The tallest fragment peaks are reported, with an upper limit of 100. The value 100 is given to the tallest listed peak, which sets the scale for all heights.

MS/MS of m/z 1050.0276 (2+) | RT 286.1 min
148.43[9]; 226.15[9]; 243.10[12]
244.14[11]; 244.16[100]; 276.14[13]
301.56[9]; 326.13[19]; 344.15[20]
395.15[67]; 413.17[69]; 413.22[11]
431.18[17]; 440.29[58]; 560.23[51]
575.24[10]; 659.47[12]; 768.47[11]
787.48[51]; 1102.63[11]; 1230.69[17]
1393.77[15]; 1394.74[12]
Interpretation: (+42.01)-AETSFQYQDSLPHLPVPK (99%)
Precursor mass error: +1.7 ppm
Share of listed intensity explained: 75%
Bond coverage: 9 of 17
Source protein: Choline/carnitine acyltransferase domain-containing protein (TRIADDRAFT_21352, B3RPE6)
Residues: 2-19
Neutral mass: 2098.041 Da
Peak labels:
y2-H2O: 226.15
b2: 243.10
y2: 244.16
int FQ: 276.14
b3-H2O: 326.13
b3: 344.15
b4-H2O: 413.17
b4: 431.18
y4: 440.29
b5-H2O: 560.23
y7: 787.48
y10: 1102.63
y11: 1230.69
y12: 1393.77

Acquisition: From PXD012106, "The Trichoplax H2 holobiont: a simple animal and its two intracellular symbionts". Taxonomy: Trichoplax sp. H2. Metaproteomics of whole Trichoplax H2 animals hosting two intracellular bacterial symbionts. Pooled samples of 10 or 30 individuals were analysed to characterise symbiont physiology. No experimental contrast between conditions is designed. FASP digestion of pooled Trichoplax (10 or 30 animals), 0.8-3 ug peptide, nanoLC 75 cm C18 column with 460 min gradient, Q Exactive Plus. Experimental condition: material: whole animals. Cleavage enzyme: trypsin. Fragmentation was carried out by HCD.